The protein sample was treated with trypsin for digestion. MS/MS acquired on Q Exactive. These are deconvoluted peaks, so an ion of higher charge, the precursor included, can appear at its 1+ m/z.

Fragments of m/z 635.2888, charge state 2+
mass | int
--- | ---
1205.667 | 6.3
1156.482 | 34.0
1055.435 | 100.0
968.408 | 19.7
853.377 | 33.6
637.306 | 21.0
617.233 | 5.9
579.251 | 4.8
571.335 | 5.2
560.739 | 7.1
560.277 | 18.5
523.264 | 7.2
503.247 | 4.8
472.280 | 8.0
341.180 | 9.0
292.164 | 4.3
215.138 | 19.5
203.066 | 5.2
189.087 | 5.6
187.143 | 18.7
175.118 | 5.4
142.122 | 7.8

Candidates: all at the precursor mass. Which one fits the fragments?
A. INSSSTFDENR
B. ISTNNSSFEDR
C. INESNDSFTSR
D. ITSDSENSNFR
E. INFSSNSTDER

Answer: D, ITSDSENSNFR.

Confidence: secure
Interpreted peaks: 1055.435 is y9; 1156.482 is y10; 853.377 is y7; 637.306 is y5; 968.408 is y8; 215.138 is b2; 187.143 is a2; 523.264 is y4; 189.087 is internal-TS; 175.118 is y1; 203.066 is internal-SD